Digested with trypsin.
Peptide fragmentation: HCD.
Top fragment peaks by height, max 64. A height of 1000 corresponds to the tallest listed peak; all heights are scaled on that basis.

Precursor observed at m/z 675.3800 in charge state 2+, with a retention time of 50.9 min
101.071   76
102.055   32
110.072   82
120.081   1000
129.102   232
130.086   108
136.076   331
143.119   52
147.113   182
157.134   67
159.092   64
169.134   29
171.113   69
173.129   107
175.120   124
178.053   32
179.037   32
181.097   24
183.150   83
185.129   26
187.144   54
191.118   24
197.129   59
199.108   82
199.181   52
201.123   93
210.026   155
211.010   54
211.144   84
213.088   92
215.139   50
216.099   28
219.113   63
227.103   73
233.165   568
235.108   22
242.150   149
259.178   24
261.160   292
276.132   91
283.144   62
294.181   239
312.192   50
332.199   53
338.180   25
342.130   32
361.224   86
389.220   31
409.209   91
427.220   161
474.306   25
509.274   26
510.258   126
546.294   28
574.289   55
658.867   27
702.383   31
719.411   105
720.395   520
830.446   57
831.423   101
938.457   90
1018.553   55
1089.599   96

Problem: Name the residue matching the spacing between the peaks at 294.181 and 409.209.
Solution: For a gap of 115.028, the match is asparagine (N) with deamidation, with residue mass 115.027.

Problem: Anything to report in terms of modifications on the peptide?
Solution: Yes. Reportable: deamidation on N10.

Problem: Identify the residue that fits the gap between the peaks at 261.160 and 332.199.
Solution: Measured gap 71.039 versus residue mass 71.037: a match to alanine (A).

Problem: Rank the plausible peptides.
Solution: {"LFAGLQPLTN[Deamidated]FK": "confident"}

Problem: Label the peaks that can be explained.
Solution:
101.071  imm(Q)
120.081  imm(F)
129.102  y1-H2O
130.086  y1-NH3
143.119  GL-CO internal
147.113  y1
171.113  GL internal
183.150  PL-CO internal
187.144  LT-CO internal
191.118  FA-CO internal
197.129  LT-H2O internal
211.144  PL internal
215.139  LT internal
219.113  FA internal
233.165  a2
242.150  LQ internal
261.160  b2
276.132  FAG internal
294.181  y2
312.192  PLT internal
332.199  b3
361.224  a4
389.220  b4
409.209  y3
427.220  PLTN[Deamidated] internal
510.258  y4
574.289  PLTN[Deamidated]F internal
702.383  y6-H2O
720.395  y6
830.446  y7-H2O
831.423  y7-NH3
1018.553  y9
1089.599  y10

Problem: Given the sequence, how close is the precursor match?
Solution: The calculated m/z is 675.3768, so the error is +4.7 ppm.

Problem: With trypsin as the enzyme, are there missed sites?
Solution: None present.

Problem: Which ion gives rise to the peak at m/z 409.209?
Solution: That's y3 at m/z 409.209, in other words the last 3 residues (NFK), charge 1+.